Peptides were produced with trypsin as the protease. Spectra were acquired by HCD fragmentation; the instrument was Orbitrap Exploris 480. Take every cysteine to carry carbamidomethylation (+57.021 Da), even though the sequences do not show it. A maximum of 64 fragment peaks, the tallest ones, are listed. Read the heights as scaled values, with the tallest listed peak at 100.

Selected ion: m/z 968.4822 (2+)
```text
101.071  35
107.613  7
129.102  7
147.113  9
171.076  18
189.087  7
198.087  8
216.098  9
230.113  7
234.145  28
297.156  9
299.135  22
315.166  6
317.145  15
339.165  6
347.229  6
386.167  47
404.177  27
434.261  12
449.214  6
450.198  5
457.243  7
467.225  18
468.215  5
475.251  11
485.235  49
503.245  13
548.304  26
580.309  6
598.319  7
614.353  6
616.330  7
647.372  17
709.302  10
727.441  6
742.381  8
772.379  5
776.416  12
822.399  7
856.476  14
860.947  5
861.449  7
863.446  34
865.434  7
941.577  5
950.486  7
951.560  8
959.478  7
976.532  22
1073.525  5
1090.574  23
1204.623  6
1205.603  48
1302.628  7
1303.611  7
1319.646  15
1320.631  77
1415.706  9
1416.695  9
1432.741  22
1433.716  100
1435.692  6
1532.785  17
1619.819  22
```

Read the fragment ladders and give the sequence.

The neutral mass calculated from the precursor m/z 968.4822 and charge 2+ is 1934.950 Da.

Beginning at water plus a proton (19.018), read the y ions from the C-terminus:
y1 147.113: +128.095 = K
y2 234.145: +87.032 = S
y3 347.229: +113.084 = L/I
y4 434.261: +87.032 = S
y5 548.304: +114.043 = N
y6 647.372: +99.068 = V
y7 776.416: +129.044 = E
y8 863.446: +87.030 = S
y9 976.532: +113.086 = L/I
y10 1090.574: +114.042 = N
y11 1205.603: +115.029 = perhaps D
y12 1320.631: +115.028 = D
y13 1433.716: +113.085 = L/I
y14 1532.785: +99.069 = V
y15 1619.819: +87.034 = S
Remaining mass between the last y ion and MH+: 316.14 = a gap consistent with C(+57.02) + R

Start at 1.007 (a proton) and follow the b series from the N-terminus:
b2 189.087: +188.080 = a gap consistent with G + M, or S + T
b3 317.145: +128.058 = Q
b4 404.177: +87.032 = S
b5 503.245: +99.068 = V
b6 616.330: +113.085 = L/I

So far the sequence reads [gap 188.080]QSVLD[gap 115.029]NLSEVNSLSK, with masses in place of the unread parts. Mass does not tell L from I, so L stands for either.

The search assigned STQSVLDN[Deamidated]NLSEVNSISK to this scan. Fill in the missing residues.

ST weighs 188.080, for the gap of 188.080.
N[Deamidated] weighs 115.027, for the gap of 115.029.
Its calculated mass is 1934.943 Da, and the precursor gives 1934.950.

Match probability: 95%
Alternative assignments: STQSVLDNN[Deamidated]LSEVNSISK (5%)
Peak identities under the best match:
mz,ion
1433.72,y13
1320.63,y12
485.24,b5-H2O
1205.60,y11
386.17,b4-H2O
101.07,immonium Q
863.45,y8
234.15,y2
404.18,b4
548.30,y5
1090.57,y10
976.53,y9
299.14,b3-H2O
1619.82,y15
171.08,b2-H2O
647.37,y6
1532.79,y14
317.15,b3
503.25,b5
434.26,y4
776.42,y7
475.25,a5
297.16,internal QSV-H2O
1416.70,y13-NH3
216.10,internal QS
1415.71,y13-H2O
147.11,y1
198.09,internal QS-H2O
865.43,y16-H2O++
129.10,y1-H2O
959.48,parent-H2O++
598.32,b6-H2O
1303.61,y12-NH3
189.09,b2
616.33,b6
230.11,internal TQ
1302.63,y12-H2O
315.17,internal QSV
347.23,y3